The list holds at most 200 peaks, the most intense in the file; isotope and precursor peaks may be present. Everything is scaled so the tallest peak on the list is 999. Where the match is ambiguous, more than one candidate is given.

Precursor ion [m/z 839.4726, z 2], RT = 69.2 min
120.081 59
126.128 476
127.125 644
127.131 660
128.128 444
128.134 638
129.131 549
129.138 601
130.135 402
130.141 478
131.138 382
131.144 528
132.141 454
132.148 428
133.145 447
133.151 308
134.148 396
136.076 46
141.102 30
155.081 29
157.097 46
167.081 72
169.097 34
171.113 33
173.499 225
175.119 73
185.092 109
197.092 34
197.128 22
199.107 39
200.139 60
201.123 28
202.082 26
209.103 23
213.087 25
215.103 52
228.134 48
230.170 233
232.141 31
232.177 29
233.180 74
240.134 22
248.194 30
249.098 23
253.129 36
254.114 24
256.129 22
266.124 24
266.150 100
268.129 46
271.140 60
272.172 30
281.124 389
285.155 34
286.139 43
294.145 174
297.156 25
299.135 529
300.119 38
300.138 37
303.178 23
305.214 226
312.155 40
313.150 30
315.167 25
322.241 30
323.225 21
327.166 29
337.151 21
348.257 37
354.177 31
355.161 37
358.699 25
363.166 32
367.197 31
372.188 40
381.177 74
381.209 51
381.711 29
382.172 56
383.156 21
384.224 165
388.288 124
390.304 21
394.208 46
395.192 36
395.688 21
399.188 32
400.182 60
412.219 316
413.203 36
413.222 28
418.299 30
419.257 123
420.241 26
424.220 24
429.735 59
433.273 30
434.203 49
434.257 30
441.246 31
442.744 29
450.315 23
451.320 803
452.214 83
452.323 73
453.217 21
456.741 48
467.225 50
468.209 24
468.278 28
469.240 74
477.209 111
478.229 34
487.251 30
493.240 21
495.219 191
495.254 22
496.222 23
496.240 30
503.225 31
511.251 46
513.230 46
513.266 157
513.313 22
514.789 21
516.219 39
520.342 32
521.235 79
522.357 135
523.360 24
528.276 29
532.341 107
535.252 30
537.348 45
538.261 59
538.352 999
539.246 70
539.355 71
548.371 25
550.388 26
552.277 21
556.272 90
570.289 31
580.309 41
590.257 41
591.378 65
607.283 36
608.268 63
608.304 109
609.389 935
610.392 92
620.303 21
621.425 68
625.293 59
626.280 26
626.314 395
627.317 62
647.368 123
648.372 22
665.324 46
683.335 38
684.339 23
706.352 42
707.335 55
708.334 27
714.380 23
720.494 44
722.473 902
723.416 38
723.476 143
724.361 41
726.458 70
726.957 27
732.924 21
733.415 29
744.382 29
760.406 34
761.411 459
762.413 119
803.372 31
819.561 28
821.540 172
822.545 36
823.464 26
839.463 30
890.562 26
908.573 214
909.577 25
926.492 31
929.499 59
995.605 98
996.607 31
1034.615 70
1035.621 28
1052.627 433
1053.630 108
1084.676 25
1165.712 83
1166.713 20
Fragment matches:
126.128	tag reporter
127.125	tag reporter
127.131	tag reporter
128.128	tag reporter
128.134	tag reporter
129.131	tag reporter
129.138	tag reporter
130.135	tag reporter
130.141	tag reporter
131.138	tag reporter
131.144	tag reporter
132.141	tag reporter
132.148	tag reporter
133.145	tag reporter
133.151	tag reporter
134.148	tag reporter
157.097	int. PS-28
167.081	int. PS-18
171.113	int. LG
185.092	int. PS
197.092	b2-18
199.107	int. TP
200.139	int. NL-28
202.082	int. SN
215.103	b2
228.134	int. NL
268.129	int. TPS-18
281.124	int. PSN-18
285.155	int. NLG
286.139	int. TPS
294.145	b3-18
297.156	int. SNL-18
299.135	int. PSN
300.138	int. PSN iso1
305.214	cleaved tag
312.155	b3
315.167	int. SNL
372.188	int. SNLG
381.177	b4-18
399.188	b4
400.182	int. TPSN
412.219	int. PSNL
413.222	int. PSNL iso1
451.320	y1
452.323	y1 iso1
469.240	int. PSNLG
495.219	b5-18
496.222	b5-18 iso1
513.230	b5
520.342	y2-18
538.352	y2
539.355	y2 iso1
556.272	int. PSNLGS
591.378	y3-18
608.304	b6-18
609.389	y3
610.392	y3 iso1
626.314	b6
627.317	b6 iso1
665.324	b7-18
683.335	b7
684.339	b7 iso1
722.473	y4
723.416	y12-18(2+)
723.476	y4 iso1
821.540	y5
822.545	y5 iso1
890.562	y6-18
908.573	y6
909.577	y6 iso1
995.605	y7
996.607	y7 iso1
1034.615	y8-18
1035.621	y8-18 iso1
1052.627	y8
1053.630	y8 iso1
1165.712	y9
1166.713	y9 iso1
Rank 1: (+42.01)-ATPSNLGSSVLASK(+304.21) (99%)
Modifications: acetylation on the N-terminus and a TMTpro tag on K14 | Chemical formula: C66[13C]7H125N17[15N]2O25 | Monoisotopic mass: 1676.9270 Da | Mass error: +2.2 ppm | Intensity explained: 74% | Bonds covered: 12 of 13 | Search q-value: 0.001 | Organism: Rattus norvegicus | Precursor neutral mass: 1676.931 Da | Residues the ladder does not order: A1-T2

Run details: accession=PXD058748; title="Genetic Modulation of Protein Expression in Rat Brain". Organism: Rattus norvegicus. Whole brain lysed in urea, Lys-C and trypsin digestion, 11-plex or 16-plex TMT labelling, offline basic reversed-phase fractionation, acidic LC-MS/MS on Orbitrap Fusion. Protein digestion was performed with trypsin. MS2 spectra: HCD, acquired on Orbitrap Fusion.